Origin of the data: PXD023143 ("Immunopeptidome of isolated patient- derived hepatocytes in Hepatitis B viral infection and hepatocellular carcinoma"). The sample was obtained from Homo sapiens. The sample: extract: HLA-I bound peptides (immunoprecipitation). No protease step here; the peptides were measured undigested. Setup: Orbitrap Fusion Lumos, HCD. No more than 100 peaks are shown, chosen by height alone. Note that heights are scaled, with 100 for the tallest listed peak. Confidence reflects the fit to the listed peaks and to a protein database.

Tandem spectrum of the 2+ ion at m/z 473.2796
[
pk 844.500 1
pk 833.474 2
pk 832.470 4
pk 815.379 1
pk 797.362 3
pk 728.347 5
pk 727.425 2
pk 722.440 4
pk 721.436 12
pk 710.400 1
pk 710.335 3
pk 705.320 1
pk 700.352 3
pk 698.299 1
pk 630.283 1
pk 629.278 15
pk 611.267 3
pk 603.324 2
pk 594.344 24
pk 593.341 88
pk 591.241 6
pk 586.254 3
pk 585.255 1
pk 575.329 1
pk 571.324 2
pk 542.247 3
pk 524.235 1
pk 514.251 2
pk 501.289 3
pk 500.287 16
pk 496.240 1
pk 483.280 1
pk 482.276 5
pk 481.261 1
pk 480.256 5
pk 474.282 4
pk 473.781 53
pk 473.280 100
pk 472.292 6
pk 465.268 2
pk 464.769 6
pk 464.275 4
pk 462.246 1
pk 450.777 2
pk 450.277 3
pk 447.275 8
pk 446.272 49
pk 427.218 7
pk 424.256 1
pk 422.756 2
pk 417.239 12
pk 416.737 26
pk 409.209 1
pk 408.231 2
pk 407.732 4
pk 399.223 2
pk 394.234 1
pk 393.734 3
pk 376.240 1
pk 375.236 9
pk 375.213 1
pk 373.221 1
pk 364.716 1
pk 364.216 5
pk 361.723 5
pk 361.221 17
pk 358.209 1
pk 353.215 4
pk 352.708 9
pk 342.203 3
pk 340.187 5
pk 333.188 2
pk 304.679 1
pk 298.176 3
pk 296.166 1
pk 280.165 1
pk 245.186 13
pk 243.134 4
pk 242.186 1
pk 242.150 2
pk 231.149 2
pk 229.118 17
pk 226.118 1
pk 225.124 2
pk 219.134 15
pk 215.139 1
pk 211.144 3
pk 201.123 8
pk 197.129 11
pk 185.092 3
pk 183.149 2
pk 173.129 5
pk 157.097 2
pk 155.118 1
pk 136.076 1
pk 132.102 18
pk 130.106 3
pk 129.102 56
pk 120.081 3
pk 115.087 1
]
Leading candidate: (pyro)-QLKFARSL [99%]
Modified residues: cyclisation to pyroglutamate on the N-terminus; Formula: C44H72N12O11; Monoisotopic mass: 944.5444 Da; Mass error: +0.3 ppm; Share of listed intensity explained: 66%; Bonds covered: 6 of 7; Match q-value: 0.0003; Protein match: Large ribosomal subunit protein eL15 (RPL15, P61313); Protein positions: 91-98; Taxon: Homo sapiens; Observed mass: 944.545 Da
Fragment matches: 132.10 (y1 +L), 219.13 (y2 +S), 375.24 (y3 +R), 446.27 (y4 +A), 593.34 (y5 +F), 721.44 (y6 +K), 361.22 (y6(2+)), 225.12 (b2 +(pyro)-QL), 353.22 (b3 +K), 500.29 (b4 +F), 571.32 (b5 +A), 727.43 (b6 +R), 364.22 (b6(2+)), 407.73 (b7(2+) +S), 201.12 (y2-18), 358.21 (y3-17), 575.33 (y5-18), 352.71 (y6-17(2+)), 482.28 (b4-18), 710.40 (b6-17), 399.22 (b7-17(2+)), 197.13 (a2), 472.29 (a4), 464.28 (precursor-18(2+)), 464.77 (precursor-17(2+)), 473.28 (precursor(2+)), 242.19 (internal LK), 375.21 (internal FAR), 462.25 (internal FARS), 120.08 (imm F), 361.72 (y6(2+) isotope), 364.72 (b6(2+) isotope), 376.24 (y3 isotope), 408.23 (b7(2+) isotope), 447.28 (y4 isotope), 465.27 (precursor-17(2+) isotope), 473.78 (precursor(2+) isotope), 474.28 (precursor(2+) 2nd isotope), 483.28 (b4-18 isotope), 501.29 (b4 isotope), 594.34 (y5 isotope), 722.44 (y6 isotope)